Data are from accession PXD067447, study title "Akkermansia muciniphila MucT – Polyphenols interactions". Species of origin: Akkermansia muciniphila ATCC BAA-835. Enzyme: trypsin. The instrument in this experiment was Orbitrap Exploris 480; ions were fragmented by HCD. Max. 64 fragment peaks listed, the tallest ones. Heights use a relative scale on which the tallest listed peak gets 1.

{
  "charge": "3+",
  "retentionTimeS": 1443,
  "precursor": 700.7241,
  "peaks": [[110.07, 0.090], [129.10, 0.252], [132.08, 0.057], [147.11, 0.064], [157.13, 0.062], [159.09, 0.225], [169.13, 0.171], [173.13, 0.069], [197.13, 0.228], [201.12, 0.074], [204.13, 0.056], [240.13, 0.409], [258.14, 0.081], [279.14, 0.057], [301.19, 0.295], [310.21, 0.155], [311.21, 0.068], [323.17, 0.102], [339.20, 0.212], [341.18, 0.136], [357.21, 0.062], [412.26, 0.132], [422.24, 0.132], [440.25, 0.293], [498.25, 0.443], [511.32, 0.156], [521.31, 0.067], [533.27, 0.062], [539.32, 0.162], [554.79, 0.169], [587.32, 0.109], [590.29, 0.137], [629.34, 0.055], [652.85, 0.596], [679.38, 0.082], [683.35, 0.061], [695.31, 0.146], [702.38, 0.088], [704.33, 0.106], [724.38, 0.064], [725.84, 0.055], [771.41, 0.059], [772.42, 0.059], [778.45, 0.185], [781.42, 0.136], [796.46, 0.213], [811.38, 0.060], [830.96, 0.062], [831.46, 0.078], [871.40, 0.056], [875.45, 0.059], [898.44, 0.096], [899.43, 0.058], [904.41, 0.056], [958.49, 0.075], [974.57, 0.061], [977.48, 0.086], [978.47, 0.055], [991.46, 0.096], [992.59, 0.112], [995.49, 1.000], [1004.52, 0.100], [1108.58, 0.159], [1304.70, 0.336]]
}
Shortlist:
- (-17.03)-QKTVVGTVPVLPSSHGTQPGK | 99%
Mods: cyclisation to pyroglutamate on the N-terminus | Chemical formula: C93H154N26O29 | Theoretical neutral mass: 2099.1375 Da | Protein match: DUF4398 domain-containing protein (Amuc_1904, B2UNK2) | Taxon: Akkermansia muciniphila | Precursor neutral mass: 2099.150 Da | Residues the ladder does not order: Q1-K2, G6-T7, P9-V10, G16-Q18
Fragment assignments: 110.07 is imm(H), 129.10 is y(1)-H2O, 147.11 is y(1), 169.13 is internal-VP-CO, 173.13 is internal-TV-CO, 197.13 is internal-VP, 201.12 is internal-TV, 204.13 is y(2), 240.13 is b(2), 258.14 is internal-VGT, 301.19 is y(3), 310.21 is internal-PVL, 323.17 is b(3)-H2O, 341.18 is b(3), 357.21 is internal-TVVG, 412.26 is a(4), 422.24 is b(4)-H2O, 440.25 is b(4), 498.25 is y(10)²⁺, 511.32 is a(5), 521.31 is b(5)-H2O, 539.32 is b(5), 554.79 is y(11)²⁺, 587.32 is y(6), 652.85 is y(13)²⁺, 679.38 is b(7)-H2O, 702.38 is y(14)²⁺, 724.38 is y(7), 772.42 is y(16)-H2O²⁺, 778.45 is b(8)-H2O, 781.42 is y(16)²⁺, 796.46 is b(8), 830.96 is y(17)²⁺, 831.46 is y(17)²⁺ iso1, 898.44 is y(9), 974.57 is b(10)-H2O, 977.48 is y(10)-H2O, 978.47 is y(10)-NH3, 995.49 is y(10), 1108.58 is y(11), 1304.70 is y(13)